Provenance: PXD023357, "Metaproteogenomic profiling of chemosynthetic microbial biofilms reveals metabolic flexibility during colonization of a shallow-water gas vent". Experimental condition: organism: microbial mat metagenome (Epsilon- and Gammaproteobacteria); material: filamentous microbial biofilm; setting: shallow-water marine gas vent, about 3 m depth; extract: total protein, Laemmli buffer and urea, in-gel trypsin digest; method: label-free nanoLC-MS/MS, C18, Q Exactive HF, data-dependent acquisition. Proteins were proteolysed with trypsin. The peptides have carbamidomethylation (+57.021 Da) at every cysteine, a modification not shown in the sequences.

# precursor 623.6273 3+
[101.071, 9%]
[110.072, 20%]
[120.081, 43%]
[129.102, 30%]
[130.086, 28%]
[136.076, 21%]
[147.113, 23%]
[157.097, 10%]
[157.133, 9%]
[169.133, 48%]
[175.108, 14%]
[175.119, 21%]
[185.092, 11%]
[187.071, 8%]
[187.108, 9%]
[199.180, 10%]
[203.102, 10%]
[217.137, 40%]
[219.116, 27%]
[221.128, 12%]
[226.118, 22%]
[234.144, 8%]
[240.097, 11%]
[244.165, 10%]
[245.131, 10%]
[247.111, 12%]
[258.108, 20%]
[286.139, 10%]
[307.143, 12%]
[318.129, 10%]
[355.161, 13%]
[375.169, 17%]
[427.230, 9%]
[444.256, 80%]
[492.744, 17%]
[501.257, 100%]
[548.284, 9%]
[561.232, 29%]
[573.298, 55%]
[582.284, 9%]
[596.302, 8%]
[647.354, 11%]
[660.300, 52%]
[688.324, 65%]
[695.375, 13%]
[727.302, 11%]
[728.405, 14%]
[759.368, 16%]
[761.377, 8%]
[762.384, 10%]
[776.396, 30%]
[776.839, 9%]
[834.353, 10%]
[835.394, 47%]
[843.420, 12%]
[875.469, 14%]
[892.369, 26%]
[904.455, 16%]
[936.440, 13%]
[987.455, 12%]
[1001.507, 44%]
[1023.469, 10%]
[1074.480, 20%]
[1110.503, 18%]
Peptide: M[Oxidation]VQGEVVSSTFDEPATR
Probability: 99%
Competing matches: -
Mods: oxidation on M1; Elemental formula: C78H125N21O30S; Precursor error: -1.1 ppm; Cleavages seen: 12 of 16; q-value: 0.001; Precursor neutral mass: 1867.860 Da
Annotation: immonium Q (101.07) | immonium F (120.08) | y1 (175.12) | a2 (219.12) | b2 (247.11) | int GEV (286.14) | b3 (375.17) | y4-NH3 (427.23) | y4 (444.26) | b5 (561.23) | y5 (573.30) | b6-CH4SO (596.30) | b6 (660.30) | y6 (688.32) | b7-CH4SO (695.38) | b7 (759.37) | y7 (835.39) | y8 (936.44) | y9 (1023.47) | y10 (1110.50)